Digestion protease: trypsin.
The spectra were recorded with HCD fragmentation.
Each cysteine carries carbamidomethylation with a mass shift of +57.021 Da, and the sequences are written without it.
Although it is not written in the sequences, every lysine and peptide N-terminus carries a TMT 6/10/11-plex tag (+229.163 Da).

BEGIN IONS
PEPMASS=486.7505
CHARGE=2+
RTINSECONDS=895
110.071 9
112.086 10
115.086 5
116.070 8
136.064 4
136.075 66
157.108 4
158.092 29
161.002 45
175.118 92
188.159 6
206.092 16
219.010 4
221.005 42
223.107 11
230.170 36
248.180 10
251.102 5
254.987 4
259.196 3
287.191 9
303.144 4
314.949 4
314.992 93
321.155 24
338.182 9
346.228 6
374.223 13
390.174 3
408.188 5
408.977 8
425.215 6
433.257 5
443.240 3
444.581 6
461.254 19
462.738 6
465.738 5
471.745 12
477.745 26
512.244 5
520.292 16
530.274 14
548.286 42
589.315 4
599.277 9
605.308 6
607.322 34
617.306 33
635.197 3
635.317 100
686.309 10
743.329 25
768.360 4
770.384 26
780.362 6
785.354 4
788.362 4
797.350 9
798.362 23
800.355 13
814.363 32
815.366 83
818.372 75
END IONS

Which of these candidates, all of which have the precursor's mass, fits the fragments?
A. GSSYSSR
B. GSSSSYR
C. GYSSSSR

B: GSSSSYR. How many b and y ions does each candidate match? 7 for A, 11 for B and 3 for C.

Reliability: 99%
Annotated peaks:
ion	m/z
imm R-NH3	112.086
imm Y	136.075
y1-H2O	157.108
y1-NH3	158.092
y1	175.118
int(SY-CO)	223.107
cleaved tag	230.170
int(SY)	251.102
a1	259.196
b1	287.191
y2-NH3	321.155
y2	338.182
a2	346.228
b2	374.223
y3-NH3	408.188
y3	425.215
a3	433.257
b3-H2O	443.240
b3	461.254
p-H2O++	477.745
y4	512.244
a4	520.292
b4-H2O	530.274
b4	548.286
y5	599.277
a5	607.322
b5-H2O	617.306
b5	635.317
y6	686.309